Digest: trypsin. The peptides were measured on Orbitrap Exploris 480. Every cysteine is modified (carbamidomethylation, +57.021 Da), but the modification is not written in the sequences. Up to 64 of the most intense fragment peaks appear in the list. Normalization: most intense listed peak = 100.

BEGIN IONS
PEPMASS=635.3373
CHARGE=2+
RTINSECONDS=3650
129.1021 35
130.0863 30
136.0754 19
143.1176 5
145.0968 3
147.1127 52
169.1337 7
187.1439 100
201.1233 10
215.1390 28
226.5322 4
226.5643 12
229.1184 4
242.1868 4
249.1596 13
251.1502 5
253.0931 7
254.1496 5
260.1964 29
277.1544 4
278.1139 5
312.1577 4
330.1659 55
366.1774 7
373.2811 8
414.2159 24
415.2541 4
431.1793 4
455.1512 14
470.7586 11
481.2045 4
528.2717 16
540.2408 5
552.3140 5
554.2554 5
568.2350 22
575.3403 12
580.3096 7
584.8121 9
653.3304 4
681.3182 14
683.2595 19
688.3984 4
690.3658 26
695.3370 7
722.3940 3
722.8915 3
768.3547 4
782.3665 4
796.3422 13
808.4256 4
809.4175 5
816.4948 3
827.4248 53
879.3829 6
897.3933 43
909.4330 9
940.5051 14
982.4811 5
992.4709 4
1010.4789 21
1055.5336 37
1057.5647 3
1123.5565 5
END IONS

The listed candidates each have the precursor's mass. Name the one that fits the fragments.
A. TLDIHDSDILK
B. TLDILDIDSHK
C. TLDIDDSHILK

A, peptide TLDIHDSDILK. b and y ions matched to peaks: 20 for A, 11 for B and 15 for C.

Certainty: confident, 99%
Interpreted peaks: 129.1021 [y1-H2O], 130.0863 [y1-NH3], 147.1127 [y1], 187.1439 [a2], 201.1233 [internal-LD-CO], 215.1390 [b2], 229.1184 [internal-LD], 242.1868 [y2-H2O], 251.1502 [internal-IH], 253.0931 [internal-HD], 260.1964 [y2], 312.1577 [b3-H2O], 330.1659 [b3], 366.1774 [internal-DIH], 373.2811 [y3], 414.2159 [y7++], 431.1793 [internal-DSDI], 455.1512 [internal-HDSD], 470.7586 [y8++], 481.2045 [internal-DIHD], 528.2717 [y9++], 552.3140 [a5], 575.3403 [y5], 580.3096 [b5], 584.8121 [y10++], 690.3658 [y6], 695.3370 [b6], 782.3665 [b7], 809.4175 [y7-H2O], 827.4248 [y7], 879.3829 [b8-H2O], 897.3933 [b8], 940.5051 [y8], 982.4811 [a9], 992.4709 [b9-H2O], 1010.4789 [b9], 1055.5336 [y9], 1123.5565 [b10]